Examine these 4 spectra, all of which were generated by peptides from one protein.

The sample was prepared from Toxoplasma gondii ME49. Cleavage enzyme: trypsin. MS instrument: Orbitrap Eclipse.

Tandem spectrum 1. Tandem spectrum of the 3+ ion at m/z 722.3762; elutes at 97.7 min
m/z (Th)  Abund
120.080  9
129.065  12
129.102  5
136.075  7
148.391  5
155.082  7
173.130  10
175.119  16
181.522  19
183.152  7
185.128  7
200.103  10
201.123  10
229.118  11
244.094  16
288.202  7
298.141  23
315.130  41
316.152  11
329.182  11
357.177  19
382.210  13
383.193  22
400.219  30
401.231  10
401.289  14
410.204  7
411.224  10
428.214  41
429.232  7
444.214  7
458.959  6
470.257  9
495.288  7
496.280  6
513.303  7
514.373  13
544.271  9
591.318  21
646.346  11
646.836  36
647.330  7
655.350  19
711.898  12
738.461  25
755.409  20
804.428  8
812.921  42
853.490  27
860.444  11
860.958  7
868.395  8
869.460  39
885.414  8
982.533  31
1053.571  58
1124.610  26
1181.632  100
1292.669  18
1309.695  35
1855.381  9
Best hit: AGADLIDSLQGAAEDSHILLR [very high, 99%]
Ion assignments:
1181.632 y11
1053.571 y9
812.921 y15(2+)
315.130 b4
428.214 b5
869.460 y16(2+)
646.836 y12-17(2+)
1309.695 y12
982.533 y8
400.219 a5
853.490 y7
1124.610 y10
738.461 y6
298.141 int. IDS-18
591.318 y11(2+)
755.409 y14(2+)
655.350 y12(2+)
357.177 int. GADL
1292.669 y12-17
175.119 y1
244.094 int. GAD
401.289 y3
514.373 y4
129.065 b2
711.898 y13(2+)
316.152 int. IDS
860.444 y16-18(2+)
646.346 y12-18(2+)
229.118 int. DL
329.182 int. SLQ
201.123 int. SL
173.130 int. SL-28
200.103 b3
410.204 b5-18
288.202 y2
860.958 y16-17(2+)
429.232 int. LIDS

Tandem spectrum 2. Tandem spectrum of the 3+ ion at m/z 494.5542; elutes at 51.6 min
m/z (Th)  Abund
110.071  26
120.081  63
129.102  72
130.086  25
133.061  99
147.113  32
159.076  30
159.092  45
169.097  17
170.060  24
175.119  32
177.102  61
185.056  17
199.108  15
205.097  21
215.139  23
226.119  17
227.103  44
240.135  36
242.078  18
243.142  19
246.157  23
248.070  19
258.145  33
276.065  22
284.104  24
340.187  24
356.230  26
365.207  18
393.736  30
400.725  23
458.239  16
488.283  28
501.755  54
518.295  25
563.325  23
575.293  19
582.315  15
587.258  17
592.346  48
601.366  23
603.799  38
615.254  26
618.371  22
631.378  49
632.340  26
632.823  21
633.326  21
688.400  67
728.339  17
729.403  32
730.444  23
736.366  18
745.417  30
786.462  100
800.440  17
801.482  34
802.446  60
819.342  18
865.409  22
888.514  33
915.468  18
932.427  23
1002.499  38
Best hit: DC(+57.02)GFSDAHGFLQK [very high, 99%]
Ion assignments:
129.102 y1-18
120.081 Imm-F
501.755 y9(2+)
592.346 y5
603.799 y11(2+)
1002.499 y9
258.145 y2-17
147.113 y1
729.403 y6
110.071 Imm-H
518.295 y4-17
130.086 y1-17
400.725 y7(2+)
276.065 b2
248.070 a2
575.293 y10(2+)
365.207 y6(2+)
915.468 y8
800.440 y7
458.239 y8(2+)

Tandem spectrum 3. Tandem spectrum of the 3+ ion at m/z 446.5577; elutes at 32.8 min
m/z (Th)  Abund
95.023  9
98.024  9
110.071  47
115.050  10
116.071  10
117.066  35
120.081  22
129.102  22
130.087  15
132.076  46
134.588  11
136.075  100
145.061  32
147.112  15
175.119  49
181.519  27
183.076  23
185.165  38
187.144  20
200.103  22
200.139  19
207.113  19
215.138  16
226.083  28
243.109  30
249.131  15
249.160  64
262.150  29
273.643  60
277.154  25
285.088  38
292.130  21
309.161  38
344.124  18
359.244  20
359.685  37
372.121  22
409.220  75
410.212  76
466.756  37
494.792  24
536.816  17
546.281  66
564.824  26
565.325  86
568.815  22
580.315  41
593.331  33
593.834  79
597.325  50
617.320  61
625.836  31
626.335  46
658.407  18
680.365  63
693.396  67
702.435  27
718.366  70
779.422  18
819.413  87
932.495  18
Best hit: NQYLTTAHFSR [very high, 99%]
Ion assignments:
136.075 Imm-Y
819.413 y7
410.212 y7(2+)
409.220 y3
718.366 y6
546.281 y4
249.160 int. YL-28
617.320 y5
273.643 y4(2+)
175.119 y1
110.071 Imm-H
309.161 y5(2+)
359.685 y6(2+)
466.756 y8(2+)
243.109 b2
262.150 y2
226.083 b2-17
277.154 int. YL
120.081 Imm-F
292.130 int. QY
187.144 int. LT-28
932.495 y8
215.138 int. LT

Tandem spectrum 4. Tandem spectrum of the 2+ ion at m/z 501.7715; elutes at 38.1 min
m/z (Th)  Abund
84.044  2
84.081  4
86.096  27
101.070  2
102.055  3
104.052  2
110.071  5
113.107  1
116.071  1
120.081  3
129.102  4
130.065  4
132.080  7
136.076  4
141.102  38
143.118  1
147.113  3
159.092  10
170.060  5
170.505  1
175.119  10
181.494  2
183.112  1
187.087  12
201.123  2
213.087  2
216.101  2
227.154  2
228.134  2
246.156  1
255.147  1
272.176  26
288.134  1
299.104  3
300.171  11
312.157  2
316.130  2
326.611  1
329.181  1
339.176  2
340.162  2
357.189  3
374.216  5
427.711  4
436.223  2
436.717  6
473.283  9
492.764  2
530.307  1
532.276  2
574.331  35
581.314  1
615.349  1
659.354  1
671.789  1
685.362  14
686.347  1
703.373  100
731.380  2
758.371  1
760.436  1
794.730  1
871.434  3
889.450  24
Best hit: LWETVQAR [very high, 99%]
Ion assignments:
703.373 y6
574.331 y5
86.096 Imm-L/I
272.176 a2
889.450 y7
685.362 y6-18
300.171 b2
175.119 y1
159.092 Imm-W
473.283 y4
436.717 y7-17(2+)
374.216 y3
871.434 y7-18
357.189 y3-17
102.055 Imm-E
84.044 Imm-E-18
201.123 int. TV
101.070 Imm-Q
316.130 int. WE
228.134 int. VQ
492.764 parent-18(2+)
436.223 y7-18(2+)
246.156 y2
288.134 int. WE-28
686.347 y6-17
329.181 int. TVQ
183.112 int. TV-18

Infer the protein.
E3 UFM1-protein ligase 1-like N-terminal domain-containing protein (TGME49_222360, S8GU11).

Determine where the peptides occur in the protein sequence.
NQYLTTAHFSR (167-177), DCGFSDAHGFLQK (262-274), LWETVQAR (486-493), AGADLIDSLQGAAEDSHILLR (615-635).

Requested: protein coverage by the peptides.
That is 53 of 774 residues, so 7%.